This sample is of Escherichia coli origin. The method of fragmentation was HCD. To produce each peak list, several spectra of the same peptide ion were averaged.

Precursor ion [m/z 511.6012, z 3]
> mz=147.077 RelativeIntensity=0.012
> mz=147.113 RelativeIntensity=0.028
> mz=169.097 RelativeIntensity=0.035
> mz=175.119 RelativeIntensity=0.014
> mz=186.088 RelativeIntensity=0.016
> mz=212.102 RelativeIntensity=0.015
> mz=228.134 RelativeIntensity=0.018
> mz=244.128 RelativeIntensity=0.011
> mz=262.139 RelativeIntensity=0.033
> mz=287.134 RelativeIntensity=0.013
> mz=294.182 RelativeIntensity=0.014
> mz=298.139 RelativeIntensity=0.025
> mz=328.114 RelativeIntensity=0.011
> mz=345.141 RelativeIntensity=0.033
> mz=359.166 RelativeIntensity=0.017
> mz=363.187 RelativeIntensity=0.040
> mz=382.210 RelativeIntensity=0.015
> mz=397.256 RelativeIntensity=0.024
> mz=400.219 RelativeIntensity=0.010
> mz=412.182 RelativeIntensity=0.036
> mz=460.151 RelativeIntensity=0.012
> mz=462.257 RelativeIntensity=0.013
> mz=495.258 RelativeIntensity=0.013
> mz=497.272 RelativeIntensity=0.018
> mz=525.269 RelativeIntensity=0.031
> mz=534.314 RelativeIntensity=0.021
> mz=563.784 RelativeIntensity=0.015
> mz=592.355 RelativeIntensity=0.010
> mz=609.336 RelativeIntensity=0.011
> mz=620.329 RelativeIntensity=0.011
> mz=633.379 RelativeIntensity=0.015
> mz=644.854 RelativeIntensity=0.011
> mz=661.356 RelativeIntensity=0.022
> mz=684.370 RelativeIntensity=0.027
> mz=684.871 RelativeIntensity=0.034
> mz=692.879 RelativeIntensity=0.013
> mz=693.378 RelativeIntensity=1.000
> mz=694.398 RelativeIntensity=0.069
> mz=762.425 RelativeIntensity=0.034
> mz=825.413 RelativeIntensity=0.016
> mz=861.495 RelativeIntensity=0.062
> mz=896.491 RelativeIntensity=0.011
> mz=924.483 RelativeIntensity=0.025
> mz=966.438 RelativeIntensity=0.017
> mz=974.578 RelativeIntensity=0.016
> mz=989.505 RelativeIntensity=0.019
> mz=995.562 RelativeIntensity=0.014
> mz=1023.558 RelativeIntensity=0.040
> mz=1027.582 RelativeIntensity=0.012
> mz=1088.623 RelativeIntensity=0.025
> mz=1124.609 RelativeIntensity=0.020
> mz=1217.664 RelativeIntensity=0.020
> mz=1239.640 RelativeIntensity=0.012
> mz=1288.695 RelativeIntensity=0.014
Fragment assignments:
147.113,y(1) +K
397.256,y(3) +HL
534.314,y(4) +H
633.379,y(5) +V
762.425,y(6) +E
861.495,y(7) +V
974.578,y(8) +I
1088.623,y(9) +N
1217.664,y(10) +E
609.336,y(10)^2
1288.695,y(11) +A
644.854,y(11)^2
693.378,y(12)^2 +P
684.370,y(12)-18^2
684.871,y(12)-17^2
169.097,int(PA)
228.134,int(NI)
298.139,int(PAE)
412.182,int(PAEN)
525.269,int(PAENI)
Peptide: M[Oxidation]PAENIVEVHHLK [near certain, 99%]
Elemental formula: C67H109N19O20S
Calculated monoisotopic mass: 1531.7817 Da
Matched intensity: 70%
Bonds covered: 11 of 12
Protein's organism: Escherichia coli